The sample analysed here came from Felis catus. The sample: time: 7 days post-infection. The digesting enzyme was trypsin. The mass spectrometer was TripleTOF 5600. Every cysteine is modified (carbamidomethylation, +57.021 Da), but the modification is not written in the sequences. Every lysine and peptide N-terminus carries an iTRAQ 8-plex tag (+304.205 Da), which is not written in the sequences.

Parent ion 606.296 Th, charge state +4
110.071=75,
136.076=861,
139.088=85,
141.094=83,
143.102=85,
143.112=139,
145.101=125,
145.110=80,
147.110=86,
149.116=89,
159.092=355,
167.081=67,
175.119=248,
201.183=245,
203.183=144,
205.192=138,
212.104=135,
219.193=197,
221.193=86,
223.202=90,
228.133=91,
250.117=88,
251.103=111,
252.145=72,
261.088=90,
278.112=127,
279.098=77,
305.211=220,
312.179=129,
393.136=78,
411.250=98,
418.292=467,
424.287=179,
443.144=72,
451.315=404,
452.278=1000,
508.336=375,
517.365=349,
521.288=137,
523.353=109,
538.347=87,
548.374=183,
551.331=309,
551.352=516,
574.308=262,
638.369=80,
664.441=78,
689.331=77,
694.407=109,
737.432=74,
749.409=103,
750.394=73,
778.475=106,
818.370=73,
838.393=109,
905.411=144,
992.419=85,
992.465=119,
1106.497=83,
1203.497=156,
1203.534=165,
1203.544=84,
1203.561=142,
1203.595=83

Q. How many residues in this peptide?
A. Its length is 17 residues.

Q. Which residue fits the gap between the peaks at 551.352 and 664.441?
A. The gap comes to 113.089. The residue that fits is leucine or isoleucine (L/I), residue mass 113.084.

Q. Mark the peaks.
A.
mz,ion
175.119,y1+
312.179,y2+
411.250,y3+
574.308,y4+
689.331,y5+
818.370,y6+
905.411,y7+
1106.497,y9+
1203.544,y10+
452.278,b1+
551.352,b2+
664.441,b3+
778.475,b4+
424.287,a1+
523.353,a2+
110.071,imm(H)
136.076,imm(Y)
305.211,intact tag

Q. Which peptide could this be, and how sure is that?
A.
1. FVINYDYPNSSEDYVHR	very high

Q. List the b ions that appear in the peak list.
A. b1, b2, b3 and b4.